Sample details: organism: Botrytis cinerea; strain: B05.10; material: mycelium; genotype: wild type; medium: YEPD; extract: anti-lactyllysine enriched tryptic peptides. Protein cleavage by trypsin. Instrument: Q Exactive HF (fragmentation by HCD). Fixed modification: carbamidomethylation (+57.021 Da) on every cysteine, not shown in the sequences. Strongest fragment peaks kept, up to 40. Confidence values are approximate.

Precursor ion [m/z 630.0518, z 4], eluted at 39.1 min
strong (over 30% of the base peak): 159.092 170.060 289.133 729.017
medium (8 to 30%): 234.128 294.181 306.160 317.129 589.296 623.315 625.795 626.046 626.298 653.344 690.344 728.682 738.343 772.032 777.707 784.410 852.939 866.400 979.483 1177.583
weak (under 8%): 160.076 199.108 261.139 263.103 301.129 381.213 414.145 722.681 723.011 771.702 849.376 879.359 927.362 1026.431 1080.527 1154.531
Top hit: WFDSNYHYVKPTLQDNQSFK, probability 99%
Mods: none
Chemical formula: C117H161N29O34
Explained intensity: 66%
Bond coverage: 14 of 19
Residues whose order the peaks leave open: S4-Y6, Y8-V9, N16-Q17, F19-K20
Identified fragments: y2 294.181 | y3 381.213 | y5 623.315 | y6 738.343 | y7 866.400 | y8 979.483 | y9 1080.527 | y10 1177.583 | y10^2 589.296 | y11^2 653.344 | y13^2 784.410 | y14^2 852.939 | y17^3 690.344 | y18^3 728.682 | y19^3 777.707 | y7-NH3 849.376 | a2 306.160 | precursor-NH3^4 625.795 | int. PT 199.108 | int. FD 263.103 | int. YH 301.129 | imm. W 159.092 | precursor-NH3^4 iso1 626.046 | precursor-NH3^4 iso2 626.298 | y18^3 iso1 729.017